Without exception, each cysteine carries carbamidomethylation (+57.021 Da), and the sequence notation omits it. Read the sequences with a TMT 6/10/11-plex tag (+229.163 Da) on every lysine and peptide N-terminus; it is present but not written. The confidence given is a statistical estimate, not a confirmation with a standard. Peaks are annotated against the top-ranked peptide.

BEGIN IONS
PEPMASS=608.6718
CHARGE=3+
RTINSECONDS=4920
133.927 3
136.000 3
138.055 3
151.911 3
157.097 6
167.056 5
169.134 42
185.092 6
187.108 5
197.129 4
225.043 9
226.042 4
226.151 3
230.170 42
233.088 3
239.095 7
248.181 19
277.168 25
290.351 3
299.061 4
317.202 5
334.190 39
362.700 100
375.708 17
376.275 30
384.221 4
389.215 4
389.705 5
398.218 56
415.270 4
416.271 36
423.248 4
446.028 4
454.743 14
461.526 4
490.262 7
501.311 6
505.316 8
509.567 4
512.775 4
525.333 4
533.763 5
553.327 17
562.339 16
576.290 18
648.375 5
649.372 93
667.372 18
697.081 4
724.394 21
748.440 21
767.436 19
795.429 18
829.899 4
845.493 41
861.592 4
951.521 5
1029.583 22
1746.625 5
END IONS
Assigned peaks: 157.10 (int. AP[+15.9949]-CO), 169.13 (int. PV-CO), 185.09 (int. AP[+15.9949]), 187.11 (int. VS), 197.13 (int. PV), 230.17 (tag ion), 277.17 (b(3)++), 317.20 (b(1)), 334.19 (b(4)++), 362.70 (b(5)++), 376.28 (y(1)), 389.22 (b(6)-H2O++), 389.71 (b(6)-NH3++), 398.22 (b(6)++), 416.27 (b(2)), 423.25 (y(6)++), 454.74 (b(7)++), 490.26 (b(8)++), 505.32 (y(2)), 525.33 (a(3)), 553.33 (b(3)), 562.34 (y(3)), 649.37 (y(4)), 667.37 (b(4)), 724.39 (b(5)), 748.44 (y(5)), 767.44 (a(6)), 795.43 (b(6)), 845.49 (y(6)), 1029.58 (y(8))
Best candidate: SVHNGAP[+15.9949]APVSGEK
Confidence: 90%
Mods: oxidation on P7
Calculated mass: 1822.9943 Da
Precursor error: -0.4 ppm
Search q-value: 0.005
From protein: Collagen alpha-3(VI) chain (COL6A3, P12111)
Protein positions: 1015-1028
Taxon: Homo sapiens
Order taken from the database: none

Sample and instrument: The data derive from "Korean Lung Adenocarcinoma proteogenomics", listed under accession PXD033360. Sample: Homo sapiens. Sample conditions: material: lung tissue; clinical group: never-smoker lung adenocarcinoma without EGFR or ALK alteration; extract: tryptic peptides, high-pH reversed-phase fraction, global proteome; fraction: 16. The sample was digested using trypsin. The fragmentation method was HCD, and the measurements were made on Q Exactive.